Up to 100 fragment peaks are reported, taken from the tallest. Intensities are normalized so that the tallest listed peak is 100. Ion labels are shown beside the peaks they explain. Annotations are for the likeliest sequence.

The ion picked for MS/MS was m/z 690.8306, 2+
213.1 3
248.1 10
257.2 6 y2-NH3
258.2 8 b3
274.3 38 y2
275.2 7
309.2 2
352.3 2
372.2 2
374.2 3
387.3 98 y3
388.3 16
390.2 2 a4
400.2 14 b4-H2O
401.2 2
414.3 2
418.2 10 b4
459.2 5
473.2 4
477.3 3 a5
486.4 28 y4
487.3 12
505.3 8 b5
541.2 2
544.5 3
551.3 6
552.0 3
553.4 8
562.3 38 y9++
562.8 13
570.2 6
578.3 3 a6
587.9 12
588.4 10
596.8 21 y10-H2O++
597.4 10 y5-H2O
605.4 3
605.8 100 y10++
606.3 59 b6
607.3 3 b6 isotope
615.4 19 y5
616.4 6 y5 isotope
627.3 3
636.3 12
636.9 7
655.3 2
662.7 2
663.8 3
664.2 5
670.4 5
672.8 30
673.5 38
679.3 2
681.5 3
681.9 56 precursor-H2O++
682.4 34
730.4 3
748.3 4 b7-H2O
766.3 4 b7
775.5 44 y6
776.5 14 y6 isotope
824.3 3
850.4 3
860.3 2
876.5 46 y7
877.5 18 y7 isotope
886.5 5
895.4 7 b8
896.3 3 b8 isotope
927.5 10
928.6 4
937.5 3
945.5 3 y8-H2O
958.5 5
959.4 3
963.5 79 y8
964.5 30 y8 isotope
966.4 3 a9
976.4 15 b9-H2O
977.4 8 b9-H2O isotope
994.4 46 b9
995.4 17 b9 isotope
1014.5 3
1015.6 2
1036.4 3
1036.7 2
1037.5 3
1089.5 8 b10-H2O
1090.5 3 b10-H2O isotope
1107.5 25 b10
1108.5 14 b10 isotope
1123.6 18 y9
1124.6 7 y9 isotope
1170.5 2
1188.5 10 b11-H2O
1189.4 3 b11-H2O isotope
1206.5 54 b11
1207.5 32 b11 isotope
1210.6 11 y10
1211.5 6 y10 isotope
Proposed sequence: GLSC[Carbamidomethyl]STC[Carbamidomethyl]EVLVR, 99%
Formula: C55H97N17O20S2 | Monoisotopic mass: 1379.6537 Da | Precursor error: -5.1 ppm | Matched intensity: 76% | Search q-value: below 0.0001

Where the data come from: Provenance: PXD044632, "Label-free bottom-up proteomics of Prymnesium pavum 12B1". Material from Prymnesium parvum was analysed. Digestion of the proteins employed trypsin. Acquired on Orbitrap Fusion with CID. Low-resolution MS/MS; allow 0.5 m/z on fragment masses.